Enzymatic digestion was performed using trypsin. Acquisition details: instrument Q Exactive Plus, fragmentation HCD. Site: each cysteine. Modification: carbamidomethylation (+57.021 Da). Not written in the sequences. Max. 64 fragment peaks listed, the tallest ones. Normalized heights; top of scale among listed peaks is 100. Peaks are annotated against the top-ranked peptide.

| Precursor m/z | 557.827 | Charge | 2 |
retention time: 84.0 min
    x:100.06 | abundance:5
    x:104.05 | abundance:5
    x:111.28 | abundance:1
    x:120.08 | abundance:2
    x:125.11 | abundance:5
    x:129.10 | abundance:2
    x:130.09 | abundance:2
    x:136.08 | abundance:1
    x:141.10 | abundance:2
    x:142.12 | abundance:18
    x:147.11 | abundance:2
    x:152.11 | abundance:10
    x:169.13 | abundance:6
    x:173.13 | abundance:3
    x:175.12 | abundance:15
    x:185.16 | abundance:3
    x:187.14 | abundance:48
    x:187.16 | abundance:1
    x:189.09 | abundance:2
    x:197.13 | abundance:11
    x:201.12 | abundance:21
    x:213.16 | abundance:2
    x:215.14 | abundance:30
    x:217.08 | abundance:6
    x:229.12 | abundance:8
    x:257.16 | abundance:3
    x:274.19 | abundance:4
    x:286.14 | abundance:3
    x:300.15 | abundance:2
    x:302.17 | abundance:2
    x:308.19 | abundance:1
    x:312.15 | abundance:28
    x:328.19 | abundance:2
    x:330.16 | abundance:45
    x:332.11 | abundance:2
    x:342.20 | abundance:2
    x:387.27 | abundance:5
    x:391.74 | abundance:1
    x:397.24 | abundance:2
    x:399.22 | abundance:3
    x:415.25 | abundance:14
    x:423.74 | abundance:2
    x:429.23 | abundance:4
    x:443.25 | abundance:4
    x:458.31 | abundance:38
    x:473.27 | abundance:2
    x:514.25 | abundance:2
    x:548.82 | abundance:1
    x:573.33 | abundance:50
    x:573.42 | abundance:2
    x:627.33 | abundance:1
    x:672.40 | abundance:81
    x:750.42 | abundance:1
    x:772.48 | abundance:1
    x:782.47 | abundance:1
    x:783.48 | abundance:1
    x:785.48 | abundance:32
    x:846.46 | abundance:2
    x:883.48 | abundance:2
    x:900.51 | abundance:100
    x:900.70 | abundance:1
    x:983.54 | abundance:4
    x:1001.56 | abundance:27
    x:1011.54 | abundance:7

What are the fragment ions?
175.12 [y1], 274.19 [y2], 387.27 [y3], 458.31 [y4], 573.33 [y5], 672.40 [y6], 785.48 [y7], 900.51 [y8], 1001.56 [y9], 215.14 [b2], 330.16 [b3], 443.25 [b4], 257.16 [y2-NH3], 883.48 [y8-NH3], 983.54 [y9-H2O], 197.13 [b2-H2O], 312.15 [b3-H2O], 187.14 [a2], 302.17 [a3], 415.25 [a4], 548.82 [prec-H2O²⁺], 185.16 [int. IV-CO], 189.09 [int. TD-CO], 201.12 [int. DI-CO], 213.16 [int. IV], 217.08 [int. TD], 229.12 [int. DI], 286.14 [int. VDA], 300.15 [int. DAL], 328.19 [int. DIV], 399.22 [int. IVDA], 429.23 [int. TDIV]

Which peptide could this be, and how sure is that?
{"LTDIVDALVR": "firm"}

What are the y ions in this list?
y1, y2, y3, y4, y5, y6, y7, y8 and y9.